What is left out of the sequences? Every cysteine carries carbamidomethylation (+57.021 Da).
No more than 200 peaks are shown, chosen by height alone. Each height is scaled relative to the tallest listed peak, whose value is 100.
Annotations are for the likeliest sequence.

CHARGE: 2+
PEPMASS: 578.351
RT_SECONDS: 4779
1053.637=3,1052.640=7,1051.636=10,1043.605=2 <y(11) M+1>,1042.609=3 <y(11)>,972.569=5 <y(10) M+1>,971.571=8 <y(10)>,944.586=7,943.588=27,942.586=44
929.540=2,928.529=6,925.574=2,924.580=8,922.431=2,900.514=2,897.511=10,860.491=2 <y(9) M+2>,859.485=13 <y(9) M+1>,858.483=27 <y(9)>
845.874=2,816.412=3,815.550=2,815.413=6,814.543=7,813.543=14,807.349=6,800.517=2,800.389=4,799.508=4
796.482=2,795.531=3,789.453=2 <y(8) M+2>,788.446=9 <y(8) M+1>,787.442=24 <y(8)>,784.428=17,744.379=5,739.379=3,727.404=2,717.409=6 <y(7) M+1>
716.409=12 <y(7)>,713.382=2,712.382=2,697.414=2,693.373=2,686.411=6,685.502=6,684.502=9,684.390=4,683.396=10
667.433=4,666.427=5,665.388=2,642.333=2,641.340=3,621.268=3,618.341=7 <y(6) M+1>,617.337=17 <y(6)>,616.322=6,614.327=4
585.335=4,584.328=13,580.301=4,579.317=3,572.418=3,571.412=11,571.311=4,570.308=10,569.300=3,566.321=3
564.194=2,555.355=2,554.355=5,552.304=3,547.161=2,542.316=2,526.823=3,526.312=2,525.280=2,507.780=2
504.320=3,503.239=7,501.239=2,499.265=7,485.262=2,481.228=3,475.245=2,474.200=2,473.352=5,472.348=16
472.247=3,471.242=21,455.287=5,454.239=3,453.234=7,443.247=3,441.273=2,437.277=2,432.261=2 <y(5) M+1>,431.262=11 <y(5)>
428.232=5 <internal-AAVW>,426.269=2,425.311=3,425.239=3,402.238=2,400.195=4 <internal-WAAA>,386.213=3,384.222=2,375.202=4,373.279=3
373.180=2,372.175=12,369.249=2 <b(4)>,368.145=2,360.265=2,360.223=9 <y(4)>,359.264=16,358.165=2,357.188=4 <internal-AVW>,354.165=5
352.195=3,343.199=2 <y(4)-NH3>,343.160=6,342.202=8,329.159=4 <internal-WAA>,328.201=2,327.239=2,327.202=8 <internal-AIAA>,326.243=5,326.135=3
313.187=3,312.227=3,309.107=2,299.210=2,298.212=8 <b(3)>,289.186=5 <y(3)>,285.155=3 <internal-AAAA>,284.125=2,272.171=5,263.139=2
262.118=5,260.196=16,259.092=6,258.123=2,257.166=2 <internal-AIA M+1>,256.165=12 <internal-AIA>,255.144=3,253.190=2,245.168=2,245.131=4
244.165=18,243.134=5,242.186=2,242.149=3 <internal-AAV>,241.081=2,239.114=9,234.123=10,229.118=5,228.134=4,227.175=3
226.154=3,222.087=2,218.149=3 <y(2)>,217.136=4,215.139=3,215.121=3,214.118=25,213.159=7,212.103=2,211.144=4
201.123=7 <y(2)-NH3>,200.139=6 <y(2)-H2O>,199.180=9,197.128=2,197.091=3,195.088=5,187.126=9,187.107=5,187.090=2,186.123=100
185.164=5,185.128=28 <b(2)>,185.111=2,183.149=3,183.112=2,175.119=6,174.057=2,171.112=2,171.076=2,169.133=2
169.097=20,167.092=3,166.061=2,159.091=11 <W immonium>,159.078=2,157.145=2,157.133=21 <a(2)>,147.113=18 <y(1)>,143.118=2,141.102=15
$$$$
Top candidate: LAIAAVWAAAAK, probability 90%
Mods: none
Formula: C55H90N14O13
Calculated mass: 1154.6812 Da
Share of listed intensity explained: 25%
Bonds covered: 11 of 11
Source protein: tRNA (32-2'-O)-methyltransferase regulator THADA (THADA, Q6YHU6)
Protein positions: 1522-1533
Species: Homo sapiens
Observed mass: 1154.687 Da
Another precursor seems to contribute: NVEELVIVLK, charge 2, m/z 578.35; its peaks: b(2) at 214.12 | y(2) at 260.20 | b(3) at 343.16 | y(3) at 359.26 | y(4) at 472.35 | y(6) at 684.50 | y(7) at 813.54 | y(8) at 942.59

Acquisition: Material from Homo sapiens was analysed. The sample: strain: RPTEC/TERT1; material: renal proximal tubular epithelial cells; genotype: APEX2 only; extract: streptavidin enrichment of biotinylated proteins. Cleaved with trypsin. Spectra from Q Exactive.